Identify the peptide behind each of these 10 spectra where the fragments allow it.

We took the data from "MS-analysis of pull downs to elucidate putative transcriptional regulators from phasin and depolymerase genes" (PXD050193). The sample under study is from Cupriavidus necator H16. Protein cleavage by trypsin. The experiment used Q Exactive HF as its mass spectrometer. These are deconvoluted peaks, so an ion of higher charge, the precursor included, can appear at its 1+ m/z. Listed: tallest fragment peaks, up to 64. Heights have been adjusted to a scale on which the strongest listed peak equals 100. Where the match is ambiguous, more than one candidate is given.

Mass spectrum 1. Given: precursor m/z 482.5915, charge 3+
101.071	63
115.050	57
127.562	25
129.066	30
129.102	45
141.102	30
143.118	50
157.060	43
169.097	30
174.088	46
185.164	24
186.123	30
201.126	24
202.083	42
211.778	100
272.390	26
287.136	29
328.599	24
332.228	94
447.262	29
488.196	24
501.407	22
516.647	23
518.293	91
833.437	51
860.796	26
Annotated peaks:
332.23	y2+ +K(cam)K
447.26	y3+ +D
518.29	y4+ +A
833.44	y7+ +DSI
202.08	b2+ +NS
129.10	y1-H2O+
174.09	a2+
287.14	internal SQA
101.07	immonium Q
Candidates:
#1 NSQAVIDSIADK(cam)K (35%)
Precursor neutral mass: 1444.753 Da

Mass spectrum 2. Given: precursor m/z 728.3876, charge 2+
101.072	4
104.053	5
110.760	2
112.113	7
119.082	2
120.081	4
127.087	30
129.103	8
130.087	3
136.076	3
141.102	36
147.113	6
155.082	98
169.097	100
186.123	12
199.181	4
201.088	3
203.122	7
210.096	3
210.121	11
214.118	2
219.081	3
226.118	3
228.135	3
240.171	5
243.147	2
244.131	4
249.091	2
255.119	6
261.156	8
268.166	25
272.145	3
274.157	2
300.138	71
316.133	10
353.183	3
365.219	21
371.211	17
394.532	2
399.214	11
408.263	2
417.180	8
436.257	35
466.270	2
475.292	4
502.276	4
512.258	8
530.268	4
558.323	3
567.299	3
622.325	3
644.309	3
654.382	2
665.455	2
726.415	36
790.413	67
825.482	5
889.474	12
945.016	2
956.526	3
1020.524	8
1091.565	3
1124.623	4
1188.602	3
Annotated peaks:
147.11	y1+ +K
261.16	y2+ +N
475.29	y4+ +TI
622.33	y5+ +M(ox)
790.41	y7+ +PA
889.47	y8+ +V
1020.52	y9+ +M
1091.57	y10+ +A
1188.60	y11+ +P
155.08	b2+ +(+26)-AG
268.17	b3+ +L
365.22	b4+ +P
436.26	b5+ +A
567.30	b6+ +M
129.10	y1-H2O+
130.09	y1-NH3+
243.15	y2-H2O+
244.13	y2-NH3+
558.32	y5-CH4SO+
726.42	y7-CH4SO+
825.48	y8-CH4SO+
956.53	y9-CH4SO+
1124.62	y11-CH4SO+
127.09	a2+
240.17	a3+
408.26	a5+
141.10	internal PA-CO
169.10	internal PA
219.08	internal AM(ox)
228.14	internal IN
249.09	internal M(ox)T
300.14	internal PAM
316.13	internal PAM(ox)
417.18	internal PAM(ox)T
530.27	internal PAM(ox)TI
644.31	internal PAM(ox)TIN
104.05	immonium M
Candidates:
#1 (+26)-AGLPAMVPAM(ox)TINK (90%)
Calculated monoisotopic mass: 1454.7625 Da; Share of listed intensity explained: 83%; Precursor neutral mass: 1454.761 Da

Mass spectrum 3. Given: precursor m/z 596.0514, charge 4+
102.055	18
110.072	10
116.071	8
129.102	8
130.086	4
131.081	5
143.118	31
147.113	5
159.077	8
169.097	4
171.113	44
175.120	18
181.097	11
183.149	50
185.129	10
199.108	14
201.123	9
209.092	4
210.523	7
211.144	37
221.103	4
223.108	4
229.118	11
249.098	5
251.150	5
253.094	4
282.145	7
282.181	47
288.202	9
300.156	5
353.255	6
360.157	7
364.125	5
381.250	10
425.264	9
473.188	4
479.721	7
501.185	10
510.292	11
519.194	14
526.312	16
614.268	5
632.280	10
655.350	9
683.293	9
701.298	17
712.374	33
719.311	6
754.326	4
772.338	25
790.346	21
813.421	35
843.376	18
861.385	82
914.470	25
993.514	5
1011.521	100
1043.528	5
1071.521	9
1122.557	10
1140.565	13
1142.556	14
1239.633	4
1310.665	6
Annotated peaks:
175.12	y1+ +R
288.20	y2+ +L
425.26	y3+ +H
526.31	y4+ +T
655.35	y5+ +E
712.37	y6+ +G
813.42	y7+ +T
914.47	y8+ +T
1011.52	y9+ +P
1140.57	y10+ +E
1239.63	y11+ +V
1310.67	y12+ +A
519.19	b4+
632.28	b5+ +L
719.31	b6+ +S
360.16	b6++
790.35	b7+ +A
861.39	b8+ +A
479.72	b9++ +P
1071.52	b10+ +L
1142.56	b11+ +A
993.51	y9-H2O+
1122.56	y10-H2O+
249.10	b2-H2O+
364.13	b3-H2O+
501.19	b4-H2O+
614.27	b5-H2O+
701.30	b6-H2O+
772.34	b7-H2O+
843.38	b8-H2O+
102.06	a1+
1043.53	a10+
131.08	internal SA-CO
143.12	internal AV-CO
159.08	internal SA
169.10	internal AP
171.11	internal AV
181.10	internal PT-H2O
183.15	internal PL-CO
185.13	internal LA
199.11	internal PT
201.12	internal LS
211.14	internal PL
229.12	internal VE
251.15	internal HL
253.09	internal HD
282.15	internal AVE-H2O
282.18	internal APL
300.16	internal AVE
381.25	internal PLAV
510.29	internal PLAVE
110.07	immonium H
Candidates:
#1 (ac)-SHDHLSAAPLAVEPTTGETHLR (90%)
Calculated monoisotopic mass: 2380.1771 Da; Share of listed intensity explained: 93%; Precursor neutral mass: 2380.176 Da

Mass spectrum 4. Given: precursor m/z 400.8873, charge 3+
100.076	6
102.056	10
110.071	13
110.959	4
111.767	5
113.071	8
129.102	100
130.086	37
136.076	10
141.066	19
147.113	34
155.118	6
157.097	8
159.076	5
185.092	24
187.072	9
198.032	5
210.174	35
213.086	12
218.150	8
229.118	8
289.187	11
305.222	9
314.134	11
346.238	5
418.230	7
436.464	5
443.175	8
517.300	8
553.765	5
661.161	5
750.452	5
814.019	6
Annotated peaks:
147.11	y1+ +K
218.15	y2+ +A
289.19	y3+ +A
418.23	y4+ +E
517.30	y5+ +V
185.09	b2+ +(+26)-TG
314.13	b3+ +E
443.18	b4+ +E
129.10	y1-H2O+
130.09	y1-NH3+
100.08	a1+
157.10	a2+
102.06	immonium E
Candidates:
#1 (+26)-TGEEIKVEAAK (85%)
Calculated monoisotopic mass: 1199.6398 Da; Share of listed intensity explained: 60%; Precursor neutral mass: 1199.640 Da

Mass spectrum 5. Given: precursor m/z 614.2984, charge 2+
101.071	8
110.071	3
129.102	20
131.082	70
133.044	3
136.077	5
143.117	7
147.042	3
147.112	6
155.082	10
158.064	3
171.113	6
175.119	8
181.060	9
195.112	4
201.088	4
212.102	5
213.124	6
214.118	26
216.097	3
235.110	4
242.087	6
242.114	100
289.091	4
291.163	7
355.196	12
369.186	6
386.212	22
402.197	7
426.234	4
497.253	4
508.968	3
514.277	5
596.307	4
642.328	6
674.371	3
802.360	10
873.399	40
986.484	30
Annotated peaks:
175.12	y1+ +R
386.21	y3+ +PN
514.28	y4+ +Q
642.33	y5+ +Q
802.36	y6+ +C(cam)
873.40	y7+ +A
986.48	y8+ +I
242.11	b2+ +(+26)-SQ
355.20	b3+ +I
426.23	b4+ +A
369.19	y3-NH3+
497.25	y4-NH3+
214.12	a2+
212.10	internal PN
101.07	immonium Q
133.04	immonium C(cam)
Candidates:
#1 (+26)-SQIAC(cam)QQPNR (85%)
Calculated monoisotopic mass: 1226.5826 Da; Share of listed intensity explained: 60%; Precursor neutral mass: 1226.582 Da

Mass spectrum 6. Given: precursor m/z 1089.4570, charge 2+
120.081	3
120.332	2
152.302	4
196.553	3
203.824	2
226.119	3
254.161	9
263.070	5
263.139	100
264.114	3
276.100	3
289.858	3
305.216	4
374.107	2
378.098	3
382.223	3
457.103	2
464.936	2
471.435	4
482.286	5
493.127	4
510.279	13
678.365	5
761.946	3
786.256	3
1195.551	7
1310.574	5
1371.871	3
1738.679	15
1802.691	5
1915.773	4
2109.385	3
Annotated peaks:
263.14	y2+ +PF
254.16	b2+ +RP
382.22	b3+ +Q
510.28	b4+ +Q
678.37	b6+ +PA
1195.55	b11+
1310.57	b12+ +D
1802.69	b16+
1915.77	b17+ +I
482.29	a4+
226.12	internal PQ
263.07	internal DM(ox)
378.10	internal DM(ox)D
493.13	internal DM(ox)DD
120.08	immonium F
Candidates:
#1 RPQQPASN(-nh3)GFEDM(ox)DDDIPF (35%)
Precursor neutral mass: 2176.899 Da

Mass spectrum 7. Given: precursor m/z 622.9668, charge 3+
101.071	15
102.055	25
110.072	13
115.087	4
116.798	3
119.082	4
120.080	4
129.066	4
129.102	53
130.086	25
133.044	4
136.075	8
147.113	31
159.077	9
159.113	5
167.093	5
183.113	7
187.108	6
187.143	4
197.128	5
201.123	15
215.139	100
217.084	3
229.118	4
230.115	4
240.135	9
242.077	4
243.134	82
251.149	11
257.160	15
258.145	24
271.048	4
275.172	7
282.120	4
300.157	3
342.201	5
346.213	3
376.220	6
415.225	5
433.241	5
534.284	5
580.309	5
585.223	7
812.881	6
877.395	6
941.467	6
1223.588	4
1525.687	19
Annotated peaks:
147.11	y1+ +K
275.17	y2+ +Q
376.22	y3+ +T
433.24	y4+ +G
534.28	y5+ +T
941.47	y8+ +PFY
1525.69	y13+
812.88	y14++ +V
877.40	y15++ +E
243.13	b2+ +IE
342.20	b3+ +V
129.10	y1-H2O+
130.09	y1-NH3+
257.16	y2-H2O+
258.15	y2-NH3+
415.23	y4-H2O+
215.14	a2+
159.08	internal TG
159.11	internal VS-CO
187.11	internal VS
201.12	internal EV-CO
229.12	internal EV
230.12	internal TQ
282.12	internal SH(cam)
101.07	immonium Q
102.06	immonium E
110.07	immonium H
120.08	immonium F
136.08	immonium Y
Candidates:
#1 IEVSSESH(cam)PFYTGTQK (50%)
#2 IEVSSE(cam)SHPFYTGTQK (20%)
The peaks do not settle the modification site.
Precursor neutral mass: 1865.879 Da

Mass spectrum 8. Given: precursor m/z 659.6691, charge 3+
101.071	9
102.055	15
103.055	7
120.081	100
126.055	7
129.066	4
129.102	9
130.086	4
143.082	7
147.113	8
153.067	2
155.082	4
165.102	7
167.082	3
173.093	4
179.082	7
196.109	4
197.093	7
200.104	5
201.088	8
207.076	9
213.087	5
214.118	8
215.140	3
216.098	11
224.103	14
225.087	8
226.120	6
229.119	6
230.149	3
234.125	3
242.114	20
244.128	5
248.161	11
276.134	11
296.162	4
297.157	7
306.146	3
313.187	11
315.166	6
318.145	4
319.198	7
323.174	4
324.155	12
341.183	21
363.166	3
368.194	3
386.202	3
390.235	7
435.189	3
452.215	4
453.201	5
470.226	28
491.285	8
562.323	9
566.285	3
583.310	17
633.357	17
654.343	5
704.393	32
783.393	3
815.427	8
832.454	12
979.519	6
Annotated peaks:
147.11	y1+ +K
248.16	y2+ +T
319.20	y3+ +A
390.24	y4+ +A
491.29	y5+ +T
562.32	y6+ +A
633.36	y7+ +A
704.39	y8+ +A
832.45	y9+ +Q
979.52	y10+ +F
242.11	b2+ +(ac)-QA
341.18	b3+ +V
470.23	b4+ +E
583.31	b5+ +I
654.34	b6+ +A
783.39	b7+ +E
129.10	y1-H2O+
130.09	y1-NH3+
230.15	y2-H2O+
815.43	y9-NH3+
224.10	b2-H2O+
225.09	b2-NH3+
323.17	b3-H2O+
324.16	b3-NH3+
452.22	b4-H2O+
453.20	b4-NH3+
566.29	b5-NH3+
143.08	a1+
214.12	a2+
313.19	a3+
155.08	internal AT-H2O
173.09	internal AT
200.10	internal QA
201.09	internal AE
216.10	internal TN
226.12	internal AAT-H2O
229.12	internal VE
244.13	internal AAT
276.13	internal FQ
315.17	internal AAAT
363.17	internal TNF
101.07	immonium Q
102.06	immonium E
120.08	immonium F
Candidates:
#1 (ac)-QAVEIAETNFQAAATAATK (65%)
Precursor neutral mass: 1975.985 Da

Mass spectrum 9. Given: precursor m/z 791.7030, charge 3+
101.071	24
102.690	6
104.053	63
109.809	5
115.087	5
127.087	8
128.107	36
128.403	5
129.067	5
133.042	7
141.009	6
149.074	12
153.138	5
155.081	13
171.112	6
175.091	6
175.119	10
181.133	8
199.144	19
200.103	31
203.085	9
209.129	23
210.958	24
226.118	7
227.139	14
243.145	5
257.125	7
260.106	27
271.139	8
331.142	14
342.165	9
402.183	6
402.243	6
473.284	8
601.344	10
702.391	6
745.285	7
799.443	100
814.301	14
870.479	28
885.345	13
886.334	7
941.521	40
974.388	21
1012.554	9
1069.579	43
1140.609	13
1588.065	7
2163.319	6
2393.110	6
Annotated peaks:
175.12	y1+ +R
402.24	y4+ +GGL
473.28	y5+ +A
601.34	y6+ +Q
702.39	y7+ +T
799.44	y8+ +P
870.48	y9+ +A
941.52	y10+ +A
1012.55	y11+ +A
1069.58	y12+ +G
1140.61	y13+ +A
227.14	b2+ +(ac)-LA
342.17	b3+ +D
745.29	b6+ +DC(cam)Q
974.39	b9+ +SAA
209.13	b2-H2O+
814.30	b7-H2O+
885.35	b8-H2O+
886.33	b8-NH3+
128.11	a1+
199.14	a2+
129.07	internal AG
171.11	internal GL
175.09	internal AM-CO
200.10	internal QA
203.09	internal AM
257.13	internal QAG
260.11	internal MQ
271.14	internal AGAA
331.14	internal AMQ
402.18	internal AAMQ
101.07	immonium Q
104.05	immonium M
133.04	immonium C(cam)
Candidates:
#1 (ac)-LADDC(cam)QSAAMQAGAAAPTQAGGLR (75%)
Precursor neutral mass: 2372.087 Da

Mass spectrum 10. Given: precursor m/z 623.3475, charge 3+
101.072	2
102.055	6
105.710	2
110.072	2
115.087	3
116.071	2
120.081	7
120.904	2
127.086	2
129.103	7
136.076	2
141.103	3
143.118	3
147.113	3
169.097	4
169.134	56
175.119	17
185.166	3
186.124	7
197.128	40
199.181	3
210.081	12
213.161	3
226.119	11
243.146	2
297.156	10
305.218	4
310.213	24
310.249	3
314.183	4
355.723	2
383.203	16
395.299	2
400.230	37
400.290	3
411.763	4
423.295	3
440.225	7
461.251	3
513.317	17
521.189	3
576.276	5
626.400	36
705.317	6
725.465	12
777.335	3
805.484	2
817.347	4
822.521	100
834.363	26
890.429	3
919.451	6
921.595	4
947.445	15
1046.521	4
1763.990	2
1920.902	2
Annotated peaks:
175.12	y1+ +R
400.23	y3+ +PQ
513.32	y4+ +I
626.40	y5+ +L
725.47	y6+ +V
822.52	y7+ +P
411.76	y7++
921.60	y8+ +V
314.18	b3+ +(cam)-AGK
461.25	b4+ +F
576.28	b5+ +D
705.32	b6+ +E
834.36	b7+ +E
947.45	b8+ +I
1046.52	b9+ +V
383.20	y3-NH3+
805.48	y7-NH3+
297.16	b3-NH3+
817.35	b7-NH3+
101.07	a1+
919.45	a8+
169.13	internal VP-CO
185.17	internal IV-CO
186.12	internal GK
197.13	internal VP
213.16	internal IV
226.12	internal PQ
310.21	internal IVP
423.30	internal PVLI
521.19	internal FDEE
102.06	immonium E
120.08	immonium F
Candidates:
#1 (cam)-AGKFDEEIVPVLIPQR (55%)
#2 AGK(cam)FDEEIVPVLIPQR (15%)
The peaks do not settle the modification site.
Precursor neutral mass: 1867.021 Da